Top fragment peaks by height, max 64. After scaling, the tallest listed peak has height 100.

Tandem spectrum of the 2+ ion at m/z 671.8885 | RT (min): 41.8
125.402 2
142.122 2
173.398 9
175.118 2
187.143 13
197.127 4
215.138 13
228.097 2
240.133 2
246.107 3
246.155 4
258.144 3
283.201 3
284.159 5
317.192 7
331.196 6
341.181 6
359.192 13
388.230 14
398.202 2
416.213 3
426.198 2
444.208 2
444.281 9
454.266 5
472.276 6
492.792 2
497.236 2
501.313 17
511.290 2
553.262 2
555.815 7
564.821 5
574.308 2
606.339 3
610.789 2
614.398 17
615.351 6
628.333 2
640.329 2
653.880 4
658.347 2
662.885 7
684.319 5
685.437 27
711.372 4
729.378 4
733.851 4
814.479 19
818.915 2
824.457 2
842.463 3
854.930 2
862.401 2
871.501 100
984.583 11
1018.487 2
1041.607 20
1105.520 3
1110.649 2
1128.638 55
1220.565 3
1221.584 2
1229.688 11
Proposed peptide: ITSGLGEALLAAAR - almost certain
Elemental formula: C58H103N17O19
Monoisotopic mass: 1341.7616 Da
Mass error: +0.6 ppm
Cleavages seen: 13 of 13
Source protein: Phosphoribosylamine--glycine ligase (purD, A0A0D8FVE0)
Residues: 287-300
Fragment annotation:
ion	m/z
y1+	175.118
a2+	187.143
b2-H2O+	197.127
b2+	215.138
internal TSG-H2O	228.097
internal SGL-H2O	240.133
internal TSG	246.107
y2+	246.155
internal SGL	258.144
b3-H2O+	284.159
y3+	317.192
a4+	331.196
b4-H2O+	341.181
b4+	359.192
y4+	388.230
a5+	444.281
b5-H2O+	454.266
b5+	472.276
y10++	492.792
y5+	501.313
b6-H2O+	511.290
y12-H2O++	555.815
y12++	564.821
y13-H2O++	606.339
y6+	614.398
y13++	615.351
b7-H2O+	640.329
b7+	658.347
prec-H2O++	662.885
y7+	685.437
b8-H2O+	711.372
b8+	729.378
y8+	814.479
b9-H2O+	824.457
b9+	842.463
y9+	871.501
y10+	984.583
y11+	1041.607
y12+	1128.638
y13+	1229.688

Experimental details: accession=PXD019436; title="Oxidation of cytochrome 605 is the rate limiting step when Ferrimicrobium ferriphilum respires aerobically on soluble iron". This sample is of Ferrimicrobium acidiphilum DSM 19497 origin. Sample details: run type: fraction series; strain: DSM 19497; material: cells; fraction: basic reverse phase fraction 02. The proteins underwent trypsin digestion. Peptides were fragmented with HCD and the spectra were recorded on Orbitrap Fusion.